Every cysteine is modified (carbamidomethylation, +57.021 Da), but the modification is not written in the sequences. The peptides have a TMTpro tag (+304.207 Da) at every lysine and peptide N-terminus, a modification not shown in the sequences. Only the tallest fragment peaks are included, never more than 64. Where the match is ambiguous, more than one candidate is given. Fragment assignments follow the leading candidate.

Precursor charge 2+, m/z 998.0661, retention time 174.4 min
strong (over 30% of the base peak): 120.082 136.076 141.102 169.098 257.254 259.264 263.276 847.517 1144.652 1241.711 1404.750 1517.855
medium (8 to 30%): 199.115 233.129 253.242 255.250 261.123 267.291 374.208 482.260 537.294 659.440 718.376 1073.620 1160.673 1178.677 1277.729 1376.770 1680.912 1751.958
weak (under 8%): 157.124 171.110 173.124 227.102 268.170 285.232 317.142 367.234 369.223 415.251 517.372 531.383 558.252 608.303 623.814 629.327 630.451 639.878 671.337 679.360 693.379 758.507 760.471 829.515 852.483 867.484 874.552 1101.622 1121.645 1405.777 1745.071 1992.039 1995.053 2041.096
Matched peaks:
718.376 y7
517.372 b2
630.451 b3
758.507 b4
1121.645 b7
1178.677 b8
1277.729 b9
1160.673 b8-H2O
120.082 F immonium
Peptide candidates: {"VILQDFTGVPAVVDFA": 0.35}
Measured neutral mass: 1994.118 Da

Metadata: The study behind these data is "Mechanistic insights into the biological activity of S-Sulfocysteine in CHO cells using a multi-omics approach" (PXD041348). The specimen is from Cricetulus griseus. Conditions of this sample: run type: fraction series; strain: CHO-K1 GS; material: cells; extract: tryptic peptides, high pH reversed-phase fraction; fraction: fraction 3. The peptides come from proteins digested with trypsin. Spectrometer: timsTOF Pro.